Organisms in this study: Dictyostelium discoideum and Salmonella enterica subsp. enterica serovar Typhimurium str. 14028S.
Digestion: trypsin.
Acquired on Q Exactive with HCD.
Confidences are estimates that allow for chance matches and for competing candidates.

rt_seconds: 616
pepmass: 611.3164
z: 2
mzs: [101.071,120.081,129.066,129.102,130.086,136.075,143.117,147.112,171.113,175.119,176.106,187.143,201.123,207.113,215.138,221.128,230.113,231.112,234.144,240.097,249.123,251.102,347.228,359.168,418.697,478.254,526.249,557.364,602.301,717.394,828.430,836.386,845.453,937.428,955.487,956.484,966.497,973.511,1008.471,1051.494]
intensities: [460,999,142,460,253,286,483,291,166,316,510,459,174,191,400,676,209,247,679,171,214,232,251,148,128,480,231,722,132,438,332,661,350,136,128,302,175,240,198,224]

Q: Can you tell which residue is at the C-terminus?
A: Residue: lysine (K).

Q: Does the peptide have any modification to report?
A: Yes, modified as follows: carbamidomethylation on C5.

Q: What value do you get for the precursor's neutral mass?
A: 1220.618 Da [(m/z − 1.00728) × 2].

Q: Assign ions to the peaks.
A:
147.112  y1
234.144  y2
347.228  y3
557.364  y5
717.394  y6
845.453  y7
973.511  y8
249.123  b2
129.102  y1-H2O
130.086  y1-NH3
828.430  y7-NH3
956.484  y8-NH3
478.254  y8-H2O^2+
231.112  b2-H2O
359.168  b3-H2O
221.128  a2
201.123  internal-LS
230.113  internal-TQ
101.071  imm. Q
120.081  imm. F

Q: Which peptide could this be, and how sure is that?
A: FTQQC[+57.0215]PLLSK
Probability correct: 99%

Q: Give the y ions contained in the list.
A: y1, y2, y3, y5, y6, y7 and y8.

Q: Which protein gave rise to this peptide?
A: Nck-associated protein 1 homolog (napA, Q869Q3, Dictyostelium discoideum), residues 1114 to 1123.

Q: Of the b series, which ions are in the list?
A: b2.